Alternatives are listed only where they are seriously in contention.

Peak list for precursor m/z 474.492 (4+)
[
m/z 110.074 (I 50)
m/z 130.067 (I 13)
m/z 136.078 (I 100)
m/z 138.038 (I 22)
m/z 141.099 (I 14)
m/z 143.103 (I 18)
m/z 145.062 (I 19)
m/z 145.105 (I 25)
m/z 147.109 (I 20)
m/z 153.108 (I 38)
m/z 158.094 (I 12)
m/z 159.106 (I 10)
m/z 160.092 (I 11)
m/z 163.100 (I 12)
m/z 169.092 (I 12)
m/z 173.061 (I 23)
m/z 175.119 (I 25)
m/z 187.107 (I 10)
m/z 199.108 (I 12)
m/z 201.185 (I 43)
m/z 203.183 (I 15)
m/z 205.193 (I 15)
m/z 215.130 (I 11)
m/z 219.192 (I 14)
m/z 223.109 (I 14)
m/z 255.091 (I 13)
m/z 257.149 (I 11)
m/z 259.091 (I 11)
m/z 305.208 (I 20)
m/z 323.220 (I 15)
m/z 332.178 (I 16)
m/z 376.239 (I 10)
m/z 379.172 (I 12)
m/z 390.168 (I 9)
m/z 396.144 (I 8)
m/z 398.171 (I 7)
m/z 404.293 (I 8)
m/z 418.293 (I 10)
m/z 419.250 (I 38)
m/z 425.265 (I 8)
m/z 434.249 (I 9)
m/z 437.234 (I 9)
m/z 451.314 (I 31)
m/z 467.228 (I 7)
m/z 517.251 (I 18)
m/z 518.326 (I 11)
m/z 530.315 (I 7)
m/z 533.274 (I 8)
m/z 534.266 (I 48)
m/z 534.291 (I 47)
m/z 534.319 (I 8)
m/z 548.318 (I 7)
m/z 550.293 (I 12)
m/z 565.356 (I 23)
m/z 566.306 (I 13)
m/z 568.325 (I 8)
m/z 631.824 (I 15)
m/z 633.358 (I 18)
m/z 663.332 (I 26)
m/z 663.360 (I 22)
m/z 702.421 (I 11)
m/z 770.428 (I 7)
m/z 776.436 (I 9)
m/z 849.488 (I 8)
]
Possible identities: {"(+304.21)-NDVYSYFHNK(+304.21)": "firm"}
Matched intensity: 33%
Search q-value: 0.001
Observed mass: 1893.939 Da
Explained peaks:
[
m/z 110.074 (I 50) "immonium H"
m/z 130.067 (I 13) "?"
m/z 136.078 (I 100) "immonium Y"
m/z 138.038 (I 22) "?"
m/z 141.099 (I 14) "?"
m/z 143.103 (I 18) "?"
m/z 145.062 (I 19) "?"
m/z 145.105 (I 25) "?"
m/z 147.109 (I 20) "?"
m/z 153.108 (I 38) "?"
m/z 158.094 (I 12) "?"
m/z 159.106 (I 10) "?"
m/z 160.092 (I 11) "?"
m/z 163.100 (I 12) "?"
m/z 169.092 (I 12) "?"
m/z 173.061 (I 23) "?"
m/z 175.119 (I 25) "?"
m/z 187.107 (I 10) "?"
m/z 199.108 (I 12) "?"
m/z 201.185 (I 43) "?"
m/z 203.183 (I 15) "?"
m/z 205.193 (I 15) "?"
m/z 215.130 (I 11) "?"
m/z 219.192 (I 14) "?"
m/z 223.109 (I 14) "?"
m/z 255.091 (I 13) "?"
m/z 257.149 (I 11) "?"
m/z 259.091 (I 11) "?"
m/z 305.208 (I 20) "?"
m/z 323.220 (I 15) "?"
m/z 332.178 (I 16) "?"
m/z 376.239 (I 10) "?"
m/z 379.172 (I 12) "?"
m/z 390.168 (I 9) "?"
m/z 396.144 (I 8) "?"
m/z 398.171 (I 7) "internal SYF"
m/z 404.293 (I 8) "?"
m/z 418.293 (I 10) "?"
m/z 419.250 (I 38) "b(1)"
m/z 425.265 (I 8) "?"
m/z 434.249 (I 9) "?"
m/z 437.234 (I 9) "?"
m/z 451.314 (I 31) "y(1)"
m/z 467.228 (I 7) "?"
m/z 517.251 (I 18) "b(2)-NH3"
m/z 518.326 (I 11) "?"
m/z 530.315 (I 7) "?"
m/z 533.274 (I 8) "?"
m/z 534.266 (I 48) "?"
m/z 534.291 (I 47) "b(2)"
m/z 534.319 (I 8) "?"
m/z 548.318 (I 7) "?"
m/z 550.293 (I 12) "y(6)^2"
m/z 565.356 (I 23) "y(2)"
m/z 566.306 (I 13) "?"
m/z 568.325 (I 8) "?"
m/z 631.824 (I 15) "y(7)^2"
m/z 633.358 (I 18) "b(3)"
m/z 663.332 (I 26) "?"
m/z 663.360 (I 22) "?"
m/z 702.421 (I 11) "y(3)"
m/z 770.428 (I 7) "?"
m/z 776.436 (I 9) "?"
m/z 849.488 (I 8) "y(4)"
]

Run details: Sample origin: Arachis hypogaea. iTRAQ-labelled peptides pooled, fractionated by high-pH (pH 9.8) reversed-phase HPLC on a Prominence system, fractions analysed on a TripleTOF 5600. Conditions of this sample: run type: fraction series; material: shell; extract: high-pH reversed-phase peptide fraction; itraq channels: mixed treatment conditions. The enzyme used for digestion was trypsin. Measured on TripleTOF 5600.